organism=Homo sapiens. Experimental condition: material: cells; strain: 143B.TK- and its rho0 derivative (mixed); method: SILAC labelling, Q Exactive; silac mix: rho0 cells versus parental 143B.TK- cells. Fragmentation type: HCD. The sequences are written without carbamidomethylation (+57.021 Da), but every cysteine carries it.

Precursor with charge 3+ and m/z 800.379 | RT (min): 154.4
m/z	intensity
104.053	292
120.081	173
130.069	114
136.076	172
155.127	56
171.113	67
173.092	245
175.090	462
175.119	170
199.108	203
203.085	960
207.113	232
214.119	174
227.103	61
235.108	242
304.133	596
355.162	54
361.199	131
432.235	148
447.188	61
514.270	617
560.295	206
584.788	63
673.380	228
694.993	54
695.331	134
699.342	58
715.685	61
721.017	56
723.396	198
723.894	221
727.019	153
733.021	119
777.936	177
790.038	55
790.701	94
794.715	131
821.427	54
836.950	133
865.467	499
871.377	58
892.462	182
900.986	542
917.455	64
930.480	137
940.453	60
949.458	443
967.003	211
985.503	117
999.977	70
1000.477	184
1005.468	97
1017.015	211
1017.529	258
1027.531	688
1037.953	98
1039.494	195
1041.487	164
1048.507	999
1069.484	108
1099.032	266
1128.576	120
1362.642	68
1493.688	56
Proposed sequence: MATPTPGHIMSM[Oxidation]TPEQLQAWR
How sure: medium
Could also be: MATPTPGHIM[Oxidation]SMTPEQLQAWR - very low
Source protein: Splicing factor 3B subunit 1 (SF3B1, O75533)
Taxon: Homo sapiens
Marked peaks, assuming the first:
Imm-M 104.053
TP-CO internal 171.113
AT internal 173.092
a2 175.090
y1 175.119
TP internal 199.108
b2 203.085
PE internal 227.103
b3 304.133
PEQ internal 355.162
y2 361.199
y3 432.235
y8 2+ 514.270
y4 560.295
y5 673.380
y18 3+ 699.342
y19 3+ 733.021
y16-CH4SO 2+ 917.455
y7 930.480
y16-H2O 2+ 940.453
y16 2+ 949.458
y17 2+ 999.977
y8 1027.531
y18-H2O 2+ 1039.494
y18 2+ 1048.507
y19 2+ 1099.032
y9 1128.576
y11 1362.642
y12 1493.688